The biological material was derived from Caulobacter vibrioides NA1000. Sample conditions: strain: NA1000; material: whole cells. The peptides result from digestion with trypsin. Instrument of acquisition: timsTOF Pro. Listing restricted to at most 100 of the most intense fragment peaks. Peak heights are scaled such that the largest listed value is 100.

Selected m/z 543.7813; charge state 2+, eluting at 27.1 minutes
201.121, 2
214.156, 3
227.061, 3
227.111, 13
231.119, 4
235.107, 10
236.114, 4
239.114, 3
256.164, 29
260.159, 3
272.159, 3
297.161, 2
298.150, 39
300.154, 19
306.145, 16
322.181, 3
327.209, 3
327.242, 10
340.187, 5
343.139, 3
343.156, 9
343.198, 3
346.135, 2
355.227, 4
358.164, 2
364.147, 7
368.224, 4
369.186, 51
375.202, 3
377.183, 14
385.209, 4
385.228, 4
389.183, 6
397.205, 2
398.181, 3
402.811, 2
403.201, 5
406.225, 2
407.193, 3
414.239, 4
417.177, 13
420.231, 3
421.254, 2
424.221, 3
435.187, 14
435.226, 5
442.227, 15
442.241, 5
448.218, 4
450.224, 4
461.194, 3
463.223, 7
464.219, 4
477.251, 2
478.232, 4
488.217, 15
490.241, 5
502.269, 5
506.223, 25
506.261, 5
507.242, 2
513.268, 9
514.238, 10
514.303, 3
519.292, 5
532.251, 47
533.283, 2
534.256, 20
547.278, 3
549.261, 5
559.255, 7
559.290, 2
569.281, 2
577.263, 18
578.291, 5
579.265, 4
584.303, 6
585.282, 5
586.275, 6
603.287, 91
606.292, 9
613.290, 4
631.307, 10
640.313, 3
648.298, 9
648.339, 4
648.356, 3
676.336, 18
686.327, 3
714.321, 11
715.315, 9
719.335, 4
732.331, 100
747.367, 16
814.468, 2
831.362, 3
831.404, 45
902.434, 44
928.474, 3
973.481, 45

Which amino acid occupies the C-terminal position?
The residue is histidine (H).

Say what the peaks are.
227.11 y2+
235.11 int AY
256.16 b3+
298.15 y3+
300.15 int AVE
306.15 int AYA
355.23 b4+
364.15 int EAY
369.19 y4+
377.18 int AYAA
407.19 y8-H2O++
435.19 int EAYA
478.23 y10-H2O++
532.25 y5+
603.29 y6+
714.32 y7-H2O+
732.33 y7+
831.40 y8+
902.43 y9+
973.48 y10+

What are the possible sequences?
IAAVEAYAAAH
P(correct): 99%
Other contenders: n/a

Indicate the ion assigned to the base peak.
What appears at m/z 732.331 is y7+, namely the last 7 residues (EAYAAAH), charge 1+.

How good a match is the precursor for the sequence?
The deviation from the calculated m/z of 543.7826 is -2.3 ppm.

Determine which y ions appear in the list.
y2, y3, y4, y5, y6, y7, y8, y9 and y10.